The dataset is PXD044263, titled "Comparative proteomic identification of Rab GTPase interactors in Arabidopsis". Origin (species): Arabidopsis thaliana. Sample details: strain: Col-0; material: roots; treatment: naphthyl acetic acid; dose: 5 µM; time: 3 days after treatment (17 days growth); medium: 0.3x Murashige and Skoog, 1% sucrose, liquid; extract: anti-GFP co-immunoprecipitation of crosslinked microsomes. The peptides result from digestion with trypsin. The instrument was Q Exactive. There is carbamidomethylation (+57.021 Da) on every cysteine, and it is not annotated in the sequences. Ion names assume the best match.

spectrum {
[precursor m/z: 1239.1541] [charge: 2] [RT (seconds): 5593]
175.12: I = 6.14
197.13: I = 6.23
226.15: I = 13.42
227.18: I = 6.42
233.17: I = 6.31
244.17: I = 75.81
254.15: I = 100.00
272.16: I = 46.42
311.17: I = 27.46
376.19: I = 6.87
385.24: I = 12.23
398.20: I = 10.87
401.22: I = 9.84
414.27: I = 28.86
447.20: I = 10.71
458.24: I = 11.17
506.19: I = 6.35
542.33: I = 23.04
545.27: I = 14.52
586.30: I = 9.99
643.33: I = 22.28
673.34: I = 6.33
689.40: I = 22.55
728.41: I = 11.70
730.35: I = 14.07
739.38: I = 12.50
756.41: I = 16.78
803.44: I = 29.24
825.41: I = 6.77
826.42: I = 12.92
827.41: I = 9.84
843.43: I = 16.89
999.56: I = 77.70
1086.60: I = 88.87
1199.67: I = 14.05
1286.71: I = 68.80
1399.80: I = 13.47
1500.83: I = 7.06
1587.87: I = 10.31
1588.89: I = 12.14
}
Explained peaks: 197.13 int PV; 226.15 y2-H2O; 227.18 int IL; 244.17 y2; 254.15 b3-H2O; 272.16 b3; 311.17 int PVN; 376.19 int LFD; 385.24 b4; 398.20 int SPVN; 414.27 y4; 447.20 int NFQG; 458.24 int PVNF; 542.33 y5; 586.30 int PVNFQ; 689.40 y6; 803.44 y7; 999.56 y9; 1086.60 y10; 1199.67 y11; 1286.71 y12; 1399.80 y13; 1500.83 y14; 1587.87 y15; 1588.89 y15+i
Suggested sequence: GTILFDENSTISISPVNFQGLPK - near certain, 99%
Molecular formula: C112H177N27O36 | Calculated mass: 2476.2850 Da | Backbone bonds with an ion: 14 of 22